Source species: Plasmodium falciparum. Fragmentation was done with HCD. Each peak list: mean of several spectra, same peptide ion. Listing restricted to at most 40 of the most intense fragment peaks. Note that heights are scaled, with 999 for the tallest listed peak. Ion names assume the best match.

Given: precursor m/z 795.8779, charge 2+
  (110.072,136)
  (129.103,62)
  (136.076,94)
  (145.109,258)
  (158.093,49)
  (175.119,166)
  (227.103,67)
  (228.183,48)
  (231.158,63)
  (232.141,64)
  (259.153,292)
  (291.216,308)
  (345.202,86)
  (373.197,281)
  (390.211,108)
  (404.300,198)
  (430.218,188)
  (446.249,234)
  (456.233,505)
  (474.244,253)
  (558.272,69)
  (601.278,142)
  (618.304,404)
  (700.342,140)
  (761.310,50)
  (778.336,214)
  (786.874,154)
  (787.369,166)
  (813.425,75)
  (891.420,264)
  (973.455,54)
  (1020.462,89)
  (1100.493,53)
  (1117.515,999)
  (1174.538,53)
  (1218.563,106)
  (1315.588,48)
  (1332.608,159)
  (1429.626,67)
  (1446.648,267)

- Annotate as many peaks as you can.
  175.119 is y1 | 232.141 is y2 | 390.211 is y4 | 618.304 is y6 | 778.336 is y7 | 891.420 is y8 | 1020.462 is y9 | 1117.515 is y10 | 1218.563 is y11 | 1332.608 is y12 | 259.153 is b1 | 373.197 is b2 | 474.244 is b3 | 700.342 is b5 | 813.425 is b6 | 973.455 is b7 | 158.093 is y1-NH3 | 601.278 is y6-NH3 | 761.310 is y7-NH3 | 1100.493 is y10-NH3 | 1315.588 is y12-NH3 | 456.233 is b3-H2O | 231.158 is a1 | 345.202 is a2 | 446.249 is a3 | 786.874 is prec-H2O++ | 787.369 is prec-NH3++ | 227.103 is internal-PE | 145.109 is intact tag

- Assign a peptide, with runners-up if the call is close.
  (+144.10)-NNTPELC(+57.02)PMGTGR
Chance of being right: 99%

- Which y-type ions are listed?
  y1, y2, y4, y6, y7, y8, y9, y10, y11 and y12.

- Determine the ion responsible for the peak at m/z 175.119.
  The signal at m/z 175.119 corresponds to y1, namely the last residue (R), charge 1+.

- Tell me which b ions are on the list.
  b1, b2, b3, b5, b6 and b7.